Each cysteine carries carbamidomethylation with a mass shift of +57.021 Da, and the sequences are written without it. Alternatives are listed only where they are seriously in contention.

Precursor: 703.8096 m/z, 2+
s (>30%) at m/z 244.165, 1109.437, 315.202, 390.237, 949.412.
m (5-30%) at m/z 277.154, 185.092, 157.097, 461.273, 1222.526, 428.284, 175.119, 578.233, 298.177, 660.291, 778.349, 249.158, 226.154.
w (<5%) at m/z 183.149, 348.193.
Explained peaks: 175.119 y(1); 578.233 y(4); 778.349 y(6); 949.412 y(8); 1109.437 y(9); 1222.526 y(10); 660.291 y(11)^2; 185.092 b(2); 298.177 b(3); 157.097 a(2)
Putative peptide: SPICGNSICQDR, probability 0.99
Calculated monoisotopic mass: 1405.6078 Da; Mass error: -2.3 ppm; Bond coverage: 7 of 11; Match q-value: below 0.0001; From protein: Oligoribonuclease (orn, Q88DC5); Neutral mass: 1405.605 Da; Order taken from the database: G5-N6, S7-I8, C9-D11

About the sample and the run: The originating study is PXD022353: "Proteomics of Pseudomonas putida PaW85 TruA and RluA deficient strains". The biological material was derived from Pseudomonas putida KT2440. Experimental condition: strain: PaW85 (KT2440 isogenic); material: whole cells; genotype: rluA deletion; medium: M9 glucose + casamino acids; time: mid-log phase. enzyme=trypsin. Data acquired on LTQ Orbitrap XL.